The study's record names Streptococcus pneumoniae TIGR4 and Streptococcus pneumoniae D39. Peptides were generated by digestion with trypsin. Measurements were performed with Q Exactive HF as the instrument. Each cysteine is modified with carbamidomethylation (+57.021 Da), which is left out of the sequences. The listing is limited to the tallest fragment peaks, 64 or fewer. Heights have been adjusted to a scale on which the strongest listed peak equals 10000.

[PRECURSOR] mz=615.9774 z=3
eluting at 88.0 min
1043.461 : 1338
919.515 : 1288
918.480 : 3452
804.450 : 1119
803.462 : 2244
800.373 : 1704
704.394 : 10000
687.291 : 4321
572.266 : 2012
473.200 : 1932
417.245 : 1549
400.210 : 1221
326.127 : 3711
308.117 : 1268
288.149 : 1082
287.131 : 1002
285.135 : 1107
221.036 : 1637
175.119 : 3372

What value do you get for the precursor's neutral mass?
The value is 1844.910 Da, the product of (m/z − 1.00728) and 3.

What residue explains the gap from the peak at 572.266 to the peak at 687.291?
The spacing of 115.025 matches aspartate (D), whose residue mass is 115.027.

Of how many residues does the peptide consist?
A total of 16 residues.

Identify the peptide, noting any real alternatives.
GMHFVDLQDVSSLLER
Conf.: confident
Also possible: none

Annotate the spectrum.
y1 (175.119); y3 (417.245); y6 (704.394); y7 (803.462); y8 (918.480); b3 (326.127); b4 (473.200); b5 (572.266); b6 (687.291); b7 (800.373); b9 (1043.461); y2-NH3 (287.131); b3-H2O (308.117); HF internal (285.135)

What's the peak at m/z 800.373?
Ion b7 is the peak at m/z 800.373: the first 7 residues (GMHFVDL), charge 1+.

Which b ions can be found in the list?
b3, b4, b5, b6, b7 and b9.

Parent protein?
Prephenate dehydratase (SPD_1197, A0A0H2ZNC6, Streptococcus pneumoniae), residues 290 to 305.

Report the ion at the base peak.
m/z 704.394 corresponds to y6, i.e. the last 6 residues (SSLLER), charge 1+.